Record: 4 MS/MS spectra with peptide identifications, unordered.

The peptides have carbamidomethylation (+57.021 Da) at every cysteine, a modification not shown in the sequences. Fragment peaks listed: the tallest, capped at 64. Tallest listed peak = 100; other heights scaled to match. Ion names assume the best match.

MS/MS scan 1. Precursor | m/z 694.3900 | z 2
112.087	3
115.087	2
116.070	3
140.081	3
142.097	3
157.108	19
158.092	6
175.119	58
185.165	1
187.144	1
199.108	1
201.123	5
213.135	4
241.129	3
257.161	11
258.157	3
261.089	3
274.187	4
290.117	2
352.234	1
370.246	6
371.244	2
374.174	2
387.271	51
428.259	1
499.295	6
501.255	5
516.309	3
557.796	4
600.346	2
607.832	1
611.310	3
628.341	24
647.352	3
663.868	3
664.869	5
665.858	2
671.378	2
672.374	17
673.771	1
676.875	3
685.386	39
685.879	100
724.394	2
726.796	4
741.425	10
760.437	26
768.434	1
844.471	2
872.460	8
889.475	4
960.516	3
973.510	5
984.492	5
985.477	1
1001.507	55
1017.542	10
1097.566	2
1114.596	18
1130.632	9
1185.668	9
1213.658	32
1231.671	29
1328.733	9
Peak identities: y1 175.119; y2 274.187; y3 387.271; y4 516.309; y5 647.352; y6 760.437; y7 889.475; y8 960.516; y9 1017.542; y10 1130.632; y11 1231.671; b2 258.157; b3 371.244; b4 428.259; b5 499.295; b6 628.341; b7 741.425; b8 872.460; b9 1001.507; b9(2+) 501.255; b10 1114.596; b10(2+) 557.796; b11 1213.658; y1-H2O 157.108; y1-NH3 158.092; y2-NH3 257.161; y3-NH3 370.246; y11-NH3(2+) 607.832; b2-NH3 241.129; b6-NH3 611.310; b7-NH3 724.394; b9-NH3 984.492; b10-NH3 1097.566; a6 600.346; a8 844.471; a9 973.510; a11 1185.668; parent-H2O(2+) 685.386; parent-NH3(2+) 685.879; internal ME 261.089; internal ELM 374.174; Imm-R-NH3 112.087
Match: RTIGAELMELVR
Certainty: high, 99%

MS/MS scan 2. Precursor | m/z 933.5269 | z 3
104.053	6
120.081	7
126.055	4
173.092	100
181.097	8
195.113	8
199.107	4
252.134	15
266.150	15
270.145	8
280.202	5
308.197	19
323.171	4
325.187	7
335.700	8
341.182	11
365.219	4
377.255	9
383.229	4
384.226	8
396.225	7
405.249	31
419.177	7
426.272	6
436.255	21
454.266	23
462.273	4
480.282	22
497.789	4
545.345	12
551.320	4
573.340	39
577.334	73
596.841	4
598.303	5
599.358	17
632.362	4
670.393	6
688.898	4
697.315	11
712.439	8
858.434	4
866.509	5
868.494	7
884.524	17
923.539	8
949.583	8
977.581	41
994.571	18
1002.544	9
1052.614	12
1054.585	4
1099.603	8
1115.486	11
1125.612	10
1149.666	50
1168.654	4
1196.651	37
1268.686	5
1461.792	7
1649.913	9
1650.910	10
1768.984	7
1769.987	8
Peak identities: y2 173.092; y5 480.282; y6 577.334; y9 884.524; b4 383.229; b5 454.266; b6 551.320; b11 1052.614; b12 1149.666; b18 1649.913; b4-H2O 365.219; b5-H2O 436.255; a5 426.272; internal PTA-H2O 252.134; internal APP 266.150; internal PTA 270.145; internal PPL 308.197; internal PGLG 325.187; internal PGLGA 396.225; internal PPPL 405.249; internal PPLPG 462.273; internal PPAPPL 573.340; internal PPPPPL 599.358; Imm-M 104.053; b18+i 1650.910
Match: ALPTAPPPPPLPGLGAMAPPAPPLPPPLPG
Certainty: fairly high, 90%

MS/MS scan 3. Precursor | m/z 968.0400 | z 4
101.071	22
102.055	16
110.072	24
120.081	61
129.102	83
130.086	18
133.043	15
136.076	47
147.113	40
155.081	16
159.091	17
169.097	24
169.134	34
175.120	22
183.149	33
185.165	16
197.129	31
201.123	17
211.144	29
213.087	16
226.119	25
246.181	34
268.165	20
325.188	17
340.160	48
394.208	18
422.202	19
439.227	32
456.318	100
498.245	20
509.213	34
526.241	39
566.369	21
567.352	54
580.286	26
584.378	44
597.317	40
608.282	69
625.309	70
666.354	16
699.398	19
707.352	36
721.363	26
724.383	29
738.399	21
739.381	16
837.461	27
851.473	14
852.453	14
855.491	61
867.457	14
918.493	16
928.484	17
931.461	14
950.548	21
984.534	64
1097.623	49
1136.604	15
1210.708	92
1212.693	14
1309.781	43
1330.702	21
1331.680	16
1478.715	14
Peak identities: y1 147.113; y2 246.181; y4 456.318; y5 584.378; y6 699.398; y8 855.491; y9 984.534; y10 1097.623; y11 1210.708; y12 1309.781; y1-H2O 129.102; y1-NH3 130.086; y5-NH3 567.352; b7-NH3 851.473; internal PAG 226.119; internal VPA 268.165; internal VPAG 325.188; internal PAGN 340.160; internal PAGNW 526.241; internal PAGNWV 625.309; Imm-Q 101.071; Imm-E 102.055; Imm-H 110.072; Imm-Y 136.076; Imm-W 159.091
Match: [Acetyl]-RLWISVARYHIEVNRVPAGNWVLIEGVDQPIVK
Certainty: fairly high, 90%

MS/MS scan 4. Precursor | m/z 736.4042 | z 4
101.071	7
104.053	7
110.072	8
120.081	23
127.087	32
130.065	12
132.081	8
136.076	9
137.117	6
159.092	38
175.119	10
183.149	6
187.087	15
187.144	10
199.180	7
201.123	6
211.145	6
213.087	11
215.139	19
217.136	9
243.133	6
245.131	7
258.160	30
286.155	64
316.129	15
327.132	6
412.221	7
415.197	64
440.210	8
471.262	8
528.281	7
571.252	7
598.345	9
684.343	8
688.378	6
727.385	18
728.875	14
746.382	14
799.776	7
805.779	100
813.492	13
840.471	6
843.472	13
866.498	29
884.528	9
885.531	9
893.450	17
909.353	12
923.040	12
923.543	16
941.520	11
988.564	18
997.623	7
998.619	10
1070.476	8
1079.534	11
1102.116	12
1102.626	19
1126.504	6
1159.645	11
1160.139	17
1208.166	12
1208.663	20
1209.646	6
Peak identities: y1 175.119; y5 598.345; y6 727.385; y6(3+) 243.133; y7 840.471; y8 941.520; y8(2+) 471.262; y15(2+) 866.498; y16(2+) 923.040; y17(2+) 988.564; y20(2+) 1102.116; y21(2+) 1159.645; y22(2+) 1208.166; y22(3+) 805.779; y23(3+) 843.472; b2 286.155; b3 415.197; b4 528.281; y7-NH3(2+) 412.221; a2 258.160; internal IP-CO 183.149; internal TL-CO 187.144; internal VT 201.123; internal IP 211.145; internal PD 213.087; internal TL 215.139; internal LM-CO 217.136; internal LM 245.131; internal WE 316.129; internal PDGG 327.132; internal PDGGLM 571.252; Imm-M 104.053; Imm-H 110.072; Imm-W 159.092; y16(2+)+i 923.543; y20(2+)+i 1102.626; y21(2+)+i 1160.139; y22(2+)+i 1208.663
Match: VWEIPDGGLMLPLREPVVTLEGHTKR
Certainty: high, 99%

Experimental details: The sample analysed here came from Homo sapiens. Fragmentation: HCD.